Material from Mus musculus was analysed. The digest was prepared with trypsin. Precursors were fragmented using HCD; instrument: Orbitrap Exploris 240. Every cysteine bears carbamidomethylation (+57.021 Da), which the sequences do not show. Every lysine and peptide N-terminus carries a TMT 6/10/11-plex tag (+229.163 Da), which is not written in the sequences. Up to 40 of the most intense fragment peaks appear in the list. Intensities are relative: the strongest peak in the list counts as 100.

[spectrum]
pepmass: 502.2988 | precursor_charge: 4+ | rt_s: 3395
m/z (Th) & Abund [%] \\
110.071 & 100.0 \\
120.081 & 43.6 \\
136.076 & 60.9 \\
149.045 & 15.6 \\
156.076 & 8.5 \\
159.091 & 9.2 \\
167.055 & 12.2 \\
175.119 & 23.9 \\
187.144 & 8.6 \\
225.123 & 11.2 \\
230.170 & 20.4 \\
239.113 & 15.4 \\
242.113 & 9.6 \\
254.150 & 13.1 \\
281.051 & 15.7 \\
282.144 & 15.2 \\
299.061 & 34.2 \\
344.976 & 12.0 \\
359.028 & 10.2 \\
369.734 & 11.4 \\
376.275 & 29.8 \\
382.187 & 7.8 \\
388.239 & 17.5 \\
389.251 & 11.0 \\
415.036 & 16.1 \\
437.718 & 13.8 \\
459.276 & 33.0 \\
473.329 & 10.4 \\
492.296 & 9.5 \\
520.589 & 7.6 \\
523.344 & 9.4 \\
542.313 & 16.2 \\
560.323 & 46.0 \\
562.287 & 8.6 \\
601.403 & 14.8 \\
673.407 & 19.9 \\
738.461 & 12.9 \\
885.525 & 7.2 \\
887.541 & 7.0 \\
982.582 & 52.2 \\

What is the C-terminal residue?
Arginine (R)

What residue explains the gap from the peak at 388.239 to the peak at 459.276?
The spacing of 71.037 matches alanine (A), whose residue mass is 71.037.

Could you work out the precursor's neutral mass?
Computed: 2005.166 Da. Method: (m/z − 1.00728) × 4.

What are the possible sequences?
SAATLITHPFHVITLR - high

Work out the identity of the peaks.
{"imm H": 110.07, "imm F": 120.08, "y1": 175.12, "intact tag": 230.17, "int. TH": 239.11, "y6(2+)": 369.73, "int. HPF": 382.19, "b2": 388.24, "y3": 389.25, "b3": 459.28, "b4-H2O": 542.31, "b4": 560.32, "y5": 601.40, "b5": 673.41, "y6": 738.46, "y7": 885.53, "b7": 887.54, "y8": 982.58}

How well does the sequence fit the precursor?
From the calculated m/z, 502.2992, an error of -0.7 ppm follows.

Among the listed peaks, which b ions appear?
b2, b3, b4, b5 and b7.

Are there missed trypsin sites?
Zero.